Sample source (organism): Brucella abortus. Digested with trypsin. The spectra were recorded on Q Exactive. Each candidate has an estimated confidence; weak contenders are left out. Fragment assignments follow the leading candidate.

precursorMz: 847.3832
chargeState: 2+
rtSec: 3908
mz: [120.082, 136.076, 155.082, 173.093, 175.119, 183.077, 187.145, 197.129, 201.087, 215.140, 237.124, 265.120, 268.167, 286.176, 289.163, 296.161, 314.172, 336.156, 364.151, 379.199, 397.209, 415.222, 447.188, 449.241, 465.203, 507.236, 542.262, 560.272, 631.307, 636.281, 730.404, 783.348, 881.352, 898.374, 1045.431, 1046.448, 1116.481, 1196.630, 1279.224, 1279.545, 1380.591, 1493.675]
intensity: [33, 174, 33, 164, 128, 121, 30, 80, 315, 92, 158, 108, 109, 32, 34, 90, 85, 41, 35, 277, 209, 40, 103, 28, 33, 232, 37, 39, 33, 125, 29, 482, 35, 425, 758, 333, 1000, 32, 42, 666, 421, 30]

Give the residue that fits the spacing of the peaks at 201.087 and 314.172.
Peak-to-peak difference 113.085; matches leucine or isoleucine (L/I), residue mass 113.084.

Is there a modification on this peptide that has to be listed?
Negative.

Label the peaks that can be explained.
175.119 = y1, 289.163 = y2, 507.236 = y4, 636.281 = y5, 783.348 = y6, 898.374 = y7, 1116.481 = y9, 1279.545 = y10, 1380.591 = y11, 1493.675 = y12, 201.087 = b2, 314.172 = b3, 415.222 = b4, 881.352 = y7-NH3, 183.077 = b2-H2O, 296.161 = b3-H2O, 397.209 = b4-H2O, 560.272 = b5-H2O, 631.307 = b6-H2O, 173.093 = a2, 286.176 = a3, 187.145 = int LT-CO, 197.129 = int LT-H2O, 215.140 = int LT, 237.124 = int TY-CO, 265.120 = int TY, 336.156 = int TYA, 364.151 = int FES, 449.241 = int ALTY, 120.082 = immonium F, 136.076 = immonium Y

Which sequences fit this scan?
- EALTYAFDFESMNR (99%)

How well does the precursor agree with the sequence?
Calc. m/z 847.3800, error +3.8 ppm.

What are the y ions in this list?
y1, y2, y4, y5, y6, y7, y9, y10, y11 and y12.

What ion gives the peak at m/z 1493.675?
The peak at m/z 1493.675 is y12: the last 12 residues (LTYAFDFESMNR), charge 1+.

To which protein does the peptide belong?
ABC transporter, periplasmic substrate-binding protein, hypothetical (BruAb1_0010, Q57G01), residues 346 to 359.